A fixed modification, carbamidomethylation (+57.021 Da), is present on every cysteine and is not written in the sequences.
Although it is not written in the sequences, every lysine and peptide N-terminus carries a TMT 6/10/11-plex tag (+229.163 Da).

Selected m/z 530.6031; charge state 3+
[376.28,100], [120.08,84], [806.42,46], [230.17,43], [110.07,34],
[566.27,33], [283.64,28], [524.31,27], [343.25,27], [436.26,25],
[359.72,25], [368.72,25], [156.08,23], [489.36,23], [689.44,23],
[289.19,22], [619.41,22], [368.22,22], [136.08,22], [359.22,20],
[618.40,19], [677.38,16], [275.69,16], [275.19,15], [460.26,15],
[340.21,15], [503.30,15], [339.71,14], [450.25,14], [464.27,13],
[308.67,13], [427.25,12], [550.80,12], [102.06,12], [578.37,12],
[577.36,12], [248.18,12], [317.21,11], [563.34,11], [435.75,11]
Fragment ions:
y1: 156.08
y6: 566.27
y6++: 283.64
b2: 464.27
b3: 563.34
b5: 677.38
b6: 806.42
imm(E): 102.06
imm(H): 110.07
imm(F): 120.08
imm(Y): 136.08
tag ion: 230.17
Leading candidate: AYVGGEFAPNAGAH
Assignment confidence: medium, 75%

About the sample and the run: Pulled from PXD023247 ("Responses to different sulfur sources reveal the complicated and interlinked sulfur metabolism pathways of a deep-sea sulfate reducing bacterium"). Sample source (organism): Oceanidesulfovibrio marinus. The peptides come from proteins digested with trypsin. The fragmentation method was HCD, and the measurements were made on Q Exactive Plus.